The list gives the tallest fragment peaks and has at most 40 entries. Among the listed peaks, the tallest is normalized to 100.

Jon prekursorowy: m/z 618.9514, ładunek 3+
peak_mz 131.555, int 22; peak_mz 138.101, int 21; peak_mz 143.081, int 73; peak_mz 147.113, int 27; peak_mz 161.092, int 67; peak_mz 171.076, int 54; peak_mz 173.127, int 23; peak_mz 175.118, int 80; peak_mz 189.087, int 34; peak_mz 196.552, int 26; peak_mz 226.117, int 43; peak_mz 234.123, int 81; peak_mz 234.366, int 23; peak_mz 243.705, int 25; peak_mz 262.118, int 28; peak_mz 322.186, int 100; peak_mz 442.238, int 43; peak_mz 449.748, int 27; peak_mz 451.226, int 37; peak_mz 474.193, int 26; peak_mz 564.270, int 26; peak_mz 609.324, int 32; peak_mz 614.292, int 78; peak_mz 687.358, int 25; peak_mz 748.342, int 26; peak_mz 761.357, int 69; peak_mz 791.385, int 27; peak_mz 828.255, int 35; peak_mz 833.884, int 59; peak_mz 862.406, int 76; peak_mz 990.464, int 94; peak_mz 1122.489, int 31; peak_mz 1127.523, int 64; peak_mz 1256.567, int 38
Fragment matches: a2+ = 161.092 | b2-H2O+ = 171.076 | y1+ = 175.118 | b2+ = 189.087 | y3++ = 226.117 | y2+ = 322.186 | y3+ = 451.226 | y8++ = 564.270 | y4+ = 614.292 | y5+ = 761.357 | y13++ = 833.884 | y6+ = 862.406 | y7+ = 990.464 | y8+ = 1127.523 | y9+ = 1256.567
Best candidate: STGPQQEHQTFYEFR [0.99]
Mods: none; Precursor error: -0.5 ppm; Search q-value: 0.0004; Source protein: Nipsnap homolog 3A (C. elegans) (NIPSNAP3B, A0A671TW62); Taxon: Sparus aurata

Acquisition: Origin (species): Sparus aurata. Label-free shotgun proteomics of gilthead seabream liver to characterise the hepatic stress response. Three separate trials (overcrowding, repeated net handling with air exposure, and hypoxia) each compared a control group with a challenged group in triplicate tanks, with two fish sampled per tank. Experimental condition: material: liver; trial: net handling; time: 45 days. Digested with trypsin. Run on Q Exactive.